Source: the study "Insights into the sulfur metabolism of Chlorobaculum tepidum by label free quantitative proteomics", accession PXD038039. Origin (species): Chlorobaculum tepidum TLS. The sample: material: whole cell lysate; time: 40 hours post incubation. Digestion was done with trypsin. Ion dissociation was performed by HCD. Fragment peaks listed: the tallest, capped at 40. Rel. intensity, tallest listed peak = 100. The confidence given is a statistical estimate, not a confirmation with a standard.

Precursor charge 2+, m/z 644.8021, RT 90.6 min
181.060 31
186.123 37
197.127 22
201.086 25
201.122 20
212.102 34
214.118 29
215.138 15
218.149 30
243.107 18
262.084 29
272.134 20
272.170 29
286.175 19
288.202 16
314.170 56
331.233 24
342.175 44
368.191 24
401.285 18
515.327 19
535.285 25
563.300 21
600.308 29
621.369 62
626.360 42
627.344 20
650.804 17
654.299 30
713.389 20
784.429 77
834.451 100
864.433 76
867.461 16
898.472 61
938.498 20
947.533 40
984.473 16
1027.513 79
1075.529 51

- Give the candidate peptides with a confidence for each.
  NM[+15.9949]ENYGYLIR (99%)

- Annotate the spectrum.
  262.08 = b2, 288.20 = y2, 401.29 = y3, 621.37 = y5, 784.43 = y6, 898.47 = y7, 1027.51 = y8

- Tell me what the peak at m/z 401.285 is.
  For m/z 401.285, the assignment is y3: the last 3 residues (LIR), charge 1+.